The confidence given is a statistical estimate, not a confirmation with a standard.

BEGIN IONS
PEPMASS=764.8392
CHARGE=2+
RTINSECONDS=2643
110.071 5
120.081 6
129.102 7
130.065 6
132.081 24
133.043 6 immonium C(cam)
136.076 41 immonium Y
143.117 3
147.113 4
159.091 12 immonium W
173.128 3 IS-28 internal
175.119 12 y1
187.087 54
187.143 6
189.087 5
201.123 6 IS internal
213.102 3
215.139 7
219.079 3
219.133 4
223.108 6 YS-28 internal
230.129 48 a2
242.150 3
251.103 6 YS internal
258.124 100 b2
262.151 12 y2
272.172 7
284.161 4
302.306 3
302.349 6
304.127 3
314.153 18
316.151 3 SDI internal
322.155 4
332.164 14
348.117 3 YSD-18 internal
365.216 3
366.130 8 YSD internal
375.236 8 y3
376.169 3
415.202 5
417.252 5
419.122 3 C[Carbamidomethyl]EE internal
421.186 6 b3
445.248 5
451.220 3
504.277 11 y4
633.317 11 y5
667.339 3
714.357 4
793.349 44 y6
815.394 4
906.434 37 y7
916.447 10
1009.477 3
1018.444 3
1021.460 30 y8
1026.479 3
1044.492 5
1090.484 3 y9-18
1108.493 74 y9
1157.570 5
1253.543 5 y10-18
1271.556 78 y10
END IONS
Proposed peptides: {"AWYSDIC[Carbamidomethyl]EEISR": 0.99}
Modifications: carbamidomethylation on C7
Molecular formula: C66H97N17O23S
Theoretical neutral mass: 1527.6664 Da
Precursor mass error: -1.7 ppm
Explained intensity: 69%
Protein's organism: Giardia duodenalis

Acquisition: Sample organism: Giardia duodenalis assemblage B. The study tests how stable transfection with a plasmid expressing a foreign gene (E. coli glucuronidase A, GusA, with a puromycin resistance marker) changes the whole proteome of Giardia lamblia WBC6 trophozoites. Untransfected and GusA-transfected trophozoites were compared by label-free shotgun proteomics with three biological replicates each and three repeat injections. The sample: strain: WBC6; material: trophozoites; genotype: wild type (untransfected); medium: modified TYI-S-33. Cleaved with trypsin. Instrument: Q Exactive HF, HCD.